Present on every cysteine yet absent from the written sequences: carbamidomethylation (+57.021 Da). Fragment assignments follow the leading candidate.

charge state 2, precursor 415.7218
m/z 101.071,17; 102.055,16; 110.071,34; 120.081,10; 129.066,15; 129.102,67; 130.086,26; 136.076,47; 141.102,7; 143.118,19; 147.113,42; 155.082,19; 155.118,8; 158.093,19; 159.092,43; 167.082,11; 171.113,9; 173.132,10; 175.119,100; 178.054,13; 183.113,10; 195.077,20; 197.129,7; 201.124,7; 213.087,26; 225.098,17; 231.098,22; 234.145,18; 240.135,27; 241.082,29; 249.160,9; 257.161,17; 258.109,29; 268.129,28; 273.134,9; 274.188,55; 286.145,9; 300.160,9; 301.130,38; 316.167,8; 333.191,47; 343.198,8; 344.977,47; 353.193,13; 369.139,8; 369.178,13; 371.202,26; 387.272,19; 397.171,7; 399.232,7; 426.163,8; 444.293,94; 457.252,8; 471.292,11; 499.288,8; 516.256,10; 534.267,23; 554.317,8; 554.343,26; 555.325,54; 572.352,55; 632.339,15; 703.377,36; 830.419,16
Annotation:
ion	m/z
y1	175.119
y2	274.188
y3	387.272
y4	444.293
y5	572.352
y1-17	158.093
y2-17	257.161
y5-17	555.325
b2-18	241.082
b3-18	369.139
b4-18	426.163
a1	102.055
a2	231.098
imm Q	101.071
Proposed peptides:
1. EEQGLVR (confidence 0.99)
Modifications: none; Chemical formula: C34H59N11O13; Monoisotopic mass: 829.4294 Da; Protein match: rRNA-processing protein UTP23 homolog (Utp23, Q9CX11)

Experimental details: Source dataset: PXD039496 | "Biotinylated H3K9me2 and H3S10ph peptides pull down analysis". Organism(s): Mus musculus. Enzymatic digestion was performed using trypsin. The spectra were recorded on Orbitrap Fusion Lumos. The software merged each recognised isotope cluster into one peak at charge 1.